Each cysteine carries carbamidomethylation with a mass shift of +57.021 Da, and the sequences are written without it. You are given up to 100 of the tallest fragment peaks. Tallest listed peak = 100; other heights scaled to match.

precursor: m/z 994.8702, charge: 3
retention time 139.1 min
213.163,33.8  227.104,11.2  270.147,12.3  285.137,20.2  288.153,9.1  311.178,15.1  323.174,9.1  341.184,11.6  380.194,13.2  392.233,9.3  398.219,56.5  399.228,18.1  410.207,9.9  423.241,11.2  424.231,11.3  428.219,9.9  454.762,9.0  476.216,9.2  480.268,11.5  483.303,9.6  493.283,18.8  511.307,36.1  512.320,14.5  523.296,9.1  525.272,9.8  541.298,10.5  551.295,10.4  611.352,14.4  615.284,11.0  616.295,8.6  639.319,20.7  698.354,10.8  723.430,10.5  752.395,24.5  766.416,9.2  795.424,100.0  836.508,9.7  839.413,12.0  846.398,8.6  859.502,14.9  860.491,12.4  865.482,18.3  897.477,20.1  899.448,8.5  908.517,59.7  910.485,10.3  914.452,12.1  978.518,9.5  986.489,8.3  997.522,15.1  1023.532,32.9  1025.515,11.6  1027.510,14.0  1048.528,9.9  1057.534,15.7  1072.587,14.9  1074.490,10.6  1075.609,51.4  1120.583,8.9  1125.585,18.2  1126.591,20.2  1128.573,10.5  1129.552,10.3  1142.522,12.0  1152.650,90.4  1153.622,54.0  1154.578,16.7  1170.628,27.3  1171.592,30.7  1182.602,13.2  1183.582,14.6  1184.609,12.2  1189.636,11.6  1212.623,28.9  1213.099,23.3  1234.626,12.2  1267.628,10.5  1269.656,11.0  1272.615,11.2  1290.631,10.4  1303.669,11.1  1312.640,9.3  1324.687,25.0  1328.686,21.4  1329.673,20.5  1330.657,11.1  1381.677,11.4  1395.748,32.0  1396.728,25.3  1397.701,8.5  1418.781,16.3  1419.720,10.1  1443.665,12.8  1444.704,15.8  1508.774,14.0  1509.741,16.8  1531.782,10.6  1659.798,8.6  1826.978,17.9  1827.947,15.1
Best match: SVTASLGQSVLISCAIAGDPFPTVHWLR, 90%
Modifications: only the fixed ones; Mass error: +15.2 ppm; Explained intensity: 20%; Backbone bonds with an ion: 8 of 27; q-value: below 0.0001; Protein's organism: Homo sapiens; Order taken from the database: S1-T3, A4-L6, G7-A15, G18-D19, P20-F21, P22-V24, H25-R28
Annotation: 611.352 = y4 | 908.517 = y7 | 454.762 = y7++ | 1152.650 = y9 | 1324.687 = y11 | 1395.748 = y12 | 698.354 = y12++ | 1508.774 = y13 | 1212.623 = y22++ | 288.153 = b3 | 1303.669 = y24-H2O++ | 270.147 = b3-H2O | 341.184 = b4-H2O | 428.219 = b5-H2O | 541.298 = b6-H2O

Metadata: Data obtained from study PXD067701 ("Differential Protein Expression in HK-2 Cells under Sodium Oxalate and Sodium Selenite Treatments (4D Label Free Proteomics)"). Derived from Homo sapiens. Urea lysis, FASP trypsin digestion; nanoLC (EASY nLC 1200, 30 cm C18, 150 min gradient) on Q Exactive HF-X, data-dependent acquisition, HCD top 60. Conditions of this sample: strain: HK-2; material: cells. Digestion: trypsin. Tandem mass spectra were obtained by HCD.